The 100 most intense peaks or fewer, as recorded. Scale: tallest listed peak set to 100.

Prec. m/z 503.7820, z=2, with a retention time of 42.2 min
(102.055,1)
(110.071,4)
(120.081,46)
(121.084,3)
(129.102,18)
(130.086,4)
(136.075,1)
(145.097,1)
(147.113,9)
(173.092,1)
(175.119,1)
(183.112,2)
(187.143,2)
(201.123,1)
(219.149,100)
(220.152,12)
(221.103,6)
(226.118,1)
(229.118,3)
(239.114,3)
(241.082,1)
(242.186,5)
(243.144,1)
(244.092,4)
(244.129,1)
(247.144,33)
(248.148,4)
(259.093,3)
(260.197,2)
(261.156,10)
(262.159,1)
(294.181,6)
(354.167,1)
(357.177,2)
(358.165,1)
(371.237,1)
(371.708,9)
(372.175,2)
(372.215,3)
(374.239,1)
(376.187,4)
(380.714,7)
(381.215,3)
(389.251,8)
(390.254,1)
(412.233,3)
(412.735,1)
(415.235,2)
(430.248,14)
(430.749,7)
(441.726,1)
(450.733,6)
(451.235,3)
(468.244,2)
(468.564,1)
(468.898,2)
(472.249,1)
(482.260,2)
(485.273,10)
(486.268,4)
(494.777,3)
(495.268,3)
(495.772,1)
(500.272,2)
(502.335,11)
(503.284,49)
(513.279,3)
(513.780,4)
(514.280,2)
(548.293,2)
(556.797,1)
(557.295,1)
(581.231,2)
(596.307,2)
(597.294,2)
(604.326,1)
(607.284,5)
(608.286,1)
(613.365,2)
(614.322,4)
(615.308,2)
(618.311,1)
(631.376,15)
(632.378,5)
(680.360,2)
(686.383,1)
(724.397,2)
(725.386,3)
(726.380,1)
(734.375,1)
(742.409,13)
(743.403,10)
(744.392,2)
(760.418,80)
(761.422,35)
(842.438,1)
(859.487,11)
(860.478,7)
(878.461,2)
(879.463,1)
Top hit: FVEELKNK - 99%
Mass error: -0.0 ppm
Explained intensity: 72%
Cleavages seen: 6 of 7
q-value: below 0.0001
From protein: Large ribosomal subunit protein uL29 (rpmC, A0ABV1D8S6)
Position in protein: 6-13
Protein's organism: Enterocloster hominis
Peak identities:
| m/z | ion |
|---|---|
| 219.15 | a2 |
| 760.42 | y6 |
| 120.08 | imm F |
| 761.42 | y6 M+1 |
| 247.14 | b2 |
| 129.10 | y1-H2O |
| 631.38 | y5 |
| 430.25 | y7^2 |
| 742.41 | y6-H2O |
| 220.15 | a2 M+1 |
| 859.49 | y7 |
| 261.16 | y2 |
| 485.27 | internal-ELKN |
| 371.71 | y6-H2O^2 |
| 147.11 | y1 |
| 389.25 | y3 |
| 430.75 | y7^2 M+1 |
| 380.71 | y6^2 |
| 632.38 | y5 M+1 |
| 242.19 | internal-LK |
| 376.19 | b3 |
| 248.15 | b2 M+1 |
| 130.09 | y1-NH3 |
| 259.09 | internal-EE |
| 121.08 | imm F M+1 |
| 229.12 | internal-VE |
| 381.22 | y6^2 M+1 |
| 494.78 | parent-H2O^2 |
| 495.27 | parent-NH3^2 |
| 613.37 | y5-H2O |
| 500.27 | internal-EELK |
| 372.18 | internal-EEL |
| 495.77 | parent-NH3^2 M+1 |
| 244.13 | y2-NH3 |
| 842.44 | b7-H2O |
| 371.24 | y3-H2O |
| 201.12 | internal-VE-CO |
| 102.06 | imm E |
| 354.17 | internal-EEL-H2O |
| 262.16 | y2 M+1 |
| 243.14 | y2-H2O |
| 390.25 | y3 M+1 |
| 241.08 | internal-EE-H2O |
| 618.31 | b5 |

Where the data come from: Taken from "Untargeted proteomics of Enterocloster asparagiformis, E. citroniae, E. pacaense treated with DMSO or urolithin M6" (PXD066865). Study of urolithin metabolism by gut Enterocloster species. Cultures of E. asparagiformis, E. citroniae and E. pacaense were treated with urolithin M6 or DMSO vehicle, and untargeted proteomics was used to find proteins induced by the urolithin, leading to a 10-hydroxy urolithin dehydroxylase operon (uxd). Sample conditions: material: cell lysate; treatment: vehicle (DMSO); time: 4 h. Digestion was done with trypsin. The measurements were made on Orbitrap Fusion.